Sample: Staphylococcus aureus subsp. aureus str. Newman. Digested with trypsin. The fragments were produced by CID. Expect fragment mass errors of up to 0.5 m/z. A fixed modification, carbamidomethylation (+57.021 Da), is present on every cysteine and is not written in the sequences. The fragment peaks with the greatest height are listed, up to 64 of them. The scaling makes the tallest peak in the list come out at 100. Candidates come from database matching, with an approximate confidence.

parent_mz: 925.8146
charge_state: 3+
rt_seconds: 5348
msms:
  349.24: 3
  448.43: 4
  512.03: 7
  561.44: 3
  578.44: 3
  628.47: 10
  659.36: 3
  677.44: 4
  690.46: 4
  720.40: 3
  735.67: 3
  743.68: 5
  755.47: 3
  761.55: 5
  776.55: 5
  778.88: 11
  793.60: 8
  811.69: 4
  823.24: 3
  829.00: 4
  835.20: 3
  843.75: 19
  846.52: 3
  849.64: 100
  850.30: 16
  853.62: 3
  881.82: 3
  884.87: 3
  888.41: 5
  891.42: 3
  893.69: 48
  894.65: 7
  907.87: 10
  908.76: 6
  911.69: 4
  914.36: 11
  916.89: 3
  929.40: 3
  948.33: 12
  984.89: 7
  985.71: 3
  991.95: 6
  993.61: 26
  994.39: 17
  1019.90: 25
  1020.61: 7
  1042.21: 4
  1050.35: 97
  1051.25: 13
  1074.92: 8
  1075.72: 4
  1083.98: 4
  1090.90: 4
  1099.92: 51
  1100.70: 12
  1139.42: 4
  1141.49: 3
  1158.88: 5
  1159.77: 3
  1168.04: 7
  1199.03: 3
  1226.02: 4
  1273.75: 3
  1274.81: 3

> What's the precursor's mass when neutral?
2774.422 Da = 3 × (m/z − 1.00728).

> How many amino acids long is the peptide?
It contains 25 residues.

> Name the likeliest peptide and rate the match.
1. NDPDK(+8)VLEAPHTTVIDR(+10)LDEATAAR(+10) | firm, 99%

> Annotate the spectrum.
* 578.44 = b5
* 628.47 = y6
* 659.36 = b6-H2O
* 677.44 = b6
* 776.55 = y14++
* 778.88 = y21+++
* 849.64 = y23+++
* 893.69 = y16++
* 993.61 = y18++
* 1050.35 = y19++
* 1099.92 = y20++
* 1273.75 = y23++

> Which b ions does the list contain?
b5 and b6.